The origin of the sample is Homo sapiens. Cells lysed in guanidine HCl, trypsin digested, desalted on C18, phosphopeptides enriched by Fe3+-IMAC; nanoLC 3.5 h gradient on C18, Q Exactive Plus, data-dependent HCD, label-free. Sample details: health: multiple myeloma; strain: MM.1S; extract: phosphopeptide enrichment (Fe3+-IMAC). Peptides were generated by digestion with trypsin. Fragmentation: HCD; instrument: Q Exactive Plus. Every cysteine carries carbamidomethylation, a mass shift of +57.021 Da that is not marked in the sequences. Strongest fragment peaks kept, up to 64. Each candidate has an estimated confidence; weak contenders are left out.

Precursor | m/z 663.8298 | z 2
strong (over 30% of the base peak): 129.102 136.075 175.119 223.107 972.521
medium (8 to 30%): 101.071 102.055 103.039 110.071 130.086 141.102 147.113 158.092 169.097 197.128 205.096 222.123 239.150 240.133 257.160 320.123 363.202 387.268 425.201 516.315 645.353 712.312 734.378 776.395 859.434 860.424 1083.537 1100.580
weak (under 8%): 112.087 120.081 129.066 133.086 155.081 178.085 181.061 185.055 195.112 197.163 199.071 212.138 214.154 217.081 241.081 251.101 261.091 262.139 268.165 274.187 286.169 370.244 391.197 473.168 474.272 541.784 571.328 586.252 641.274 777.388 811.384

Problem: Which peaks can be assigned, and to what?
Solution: 175.119 y1, 274.187 y2, 387.268 y3, 516.315 y4, 645.353 y5, 776.395 y6, 257.160 b2, 370.244 b3, 158.092 y1-NH3, 859.434 y7-H3PO4, 972.521 y8-H3PO4, 1100.580 y9-H3PO4, 239.150 b2-H2O, 240.133 b2-NH3, 101.071 immonium Q, 102.055 immonium E, 112.087 immonium R-NH3

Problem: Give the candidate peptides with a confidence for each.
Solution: {"KQIT[+79.9663]MEELVR": "99%"}